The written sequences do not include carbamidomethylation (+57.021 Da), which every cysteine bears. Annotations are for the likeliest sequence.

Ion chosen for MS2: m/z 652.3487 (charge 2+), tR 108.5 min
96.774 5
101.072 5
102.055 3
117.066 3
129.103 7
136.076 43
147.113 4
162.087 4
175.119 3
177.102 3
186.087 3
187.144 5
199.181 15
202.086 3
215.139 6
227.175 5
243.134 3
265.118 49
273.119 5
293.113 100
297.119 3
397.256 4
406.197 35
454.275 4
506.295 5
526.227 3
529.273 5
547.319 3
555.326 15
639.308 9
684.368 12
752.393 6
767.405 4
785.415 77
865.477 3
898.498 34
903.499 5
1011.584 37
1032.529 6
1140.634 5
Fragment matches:
y1 +K 147.11
y3 +HL 397.26
y4 +G 454.28
y5 +T 555.33
y6 +E 684.37
y7 +T 785.42
y8 +I 898.50
y9 +L 1011.58
y9(2+) 506.30
y10 +E 1140.63
b2 +YE 293.11
b3 +L 406.20
y1-18 129.10
y7-18 767.41
a2 265.12
IT-28 internal 187.14
LI-28 internal 199.18
IT internal 215.14
LI internal 227.18
EL internal 243.13
immonium E 102.06
immonium Y 136.08
Peptide matches:
#1 YELITETGHLK 99%
Precursor mass error: +0.7 ppm
Intensity explained: 86%
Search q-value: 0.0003
Neutral mass: 1302.683 Da
Order not fixed by the main ion series: H9-L10

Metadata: Conditions of this sample: organism: Synechococcus; treatment: cyanophage infection. Digestion: trypsin. Spectra were acquired by HCD fragmentation; the instrument was Q Exactive.